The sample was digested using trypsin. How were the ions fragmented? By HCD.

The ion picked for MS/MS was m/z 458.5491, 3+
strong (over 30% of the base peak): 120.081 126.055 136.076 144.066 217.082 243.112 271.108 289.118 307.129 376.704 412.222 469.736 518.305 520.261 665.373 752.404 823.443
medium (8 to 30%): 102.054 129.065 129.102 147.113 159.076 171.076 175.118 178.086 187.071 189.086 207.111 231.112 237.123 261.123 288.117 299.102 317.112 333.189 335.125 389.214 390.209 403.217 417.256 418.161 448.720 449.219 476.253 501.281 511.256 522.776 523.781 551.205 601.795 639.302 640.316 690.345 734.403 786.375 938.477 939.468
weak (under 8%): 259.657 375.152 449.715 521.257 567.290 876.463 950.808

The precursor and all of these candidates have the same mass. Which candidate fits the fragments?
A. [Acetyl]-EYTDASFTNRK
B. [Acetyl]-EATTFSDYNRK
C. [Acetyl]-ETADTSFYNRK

A, sequence [Acetyl]-EYTDASFTNRK. The number of matched b and y ions is 16 for A, 3 for B and 3 for C.

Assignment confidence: 99%
Explained peaks: 102.054 (E immonium) | 120.081 (F immonium) | 129.102 (y1-H2O) | 136.076 (Y immonium) | 144.066 (a1) | 147.113 (y1) | 159.076 (internal AS) | 187.071 (internal DA) | 189.086 (internal TD-CO) | 217.082 (internal TD) | 259.657 (y4++) | 288.117 (internal TDA) | 307.129 (a2) | 317.112 (b2-H2O) | 333.189 (y5++) | 335.125 (b2) | 375.152 (internal TDAS) | 376.704 (y6++) | 403.217 (y7-H2O++) | 412.222 (y7++) | 417.256 (y3) | 418.161 (b3-H2O) | 469.736 (y8++) | 501.281 (y4-NH3) | 511.256 (y9-H2O++) | 518.305 (y4) | 520.261 (y9++) | 551.205 (b4) | 601.795 (y10++) | 665.373 (y5) | 734.403 (y6-H2O) | 752.404 (y6) | 823.443 (y7) | 938.477 (y8)